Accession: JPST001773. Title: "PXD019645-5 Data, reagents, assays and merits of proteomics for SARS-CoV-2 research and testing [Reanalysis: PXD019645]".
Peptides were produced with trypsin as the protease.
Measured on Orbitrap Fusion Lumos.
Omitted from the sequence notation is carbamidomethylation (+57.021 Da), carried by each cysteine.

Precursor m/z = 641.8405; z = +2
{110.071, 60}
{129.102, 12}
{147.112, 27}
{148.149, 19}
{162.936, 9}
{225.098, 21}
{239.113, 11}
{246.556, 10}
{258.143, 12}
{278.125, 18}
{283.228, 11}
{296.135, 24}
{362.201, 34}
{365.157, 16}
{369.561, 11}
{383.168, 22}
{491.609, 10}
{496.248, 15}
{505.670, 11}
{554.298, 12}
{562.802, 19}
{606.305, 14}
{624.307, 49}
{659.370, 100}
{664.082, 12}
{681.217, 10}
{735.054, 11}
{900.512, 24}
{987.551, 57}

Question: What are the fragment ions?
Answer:
y1: 147.112
y3: 362.201
y6: 659.370
y8: 900.512
y9: 987.551
y10(2+): 562.802
b3: 296.135
b4: 383.168
b5: 496.248
b6: 624.307
y1-18: 129.102
y2-17: 258.143
y10-17(2+): 554.298
b3-18: 278.125
b4-18: 365.157
b6-18: 606.305
internal-HS: 225.098
imm(H): 110.071

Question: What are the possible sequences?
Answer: SAHSLQPSISQK (confidence 99%)

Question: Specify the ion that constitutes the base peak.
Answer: What appears at m/z 659.370 is y6, namely the last 6 residues (PSISQK), charge 1+.

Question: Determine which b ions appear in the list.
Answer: b3, b4, b5 and b6.

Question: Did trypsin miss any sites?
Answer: No, none.

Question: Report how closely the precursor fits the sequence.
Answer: The calculated m/z equals 641.8411; accordingly, the error equals -1.0 ppm.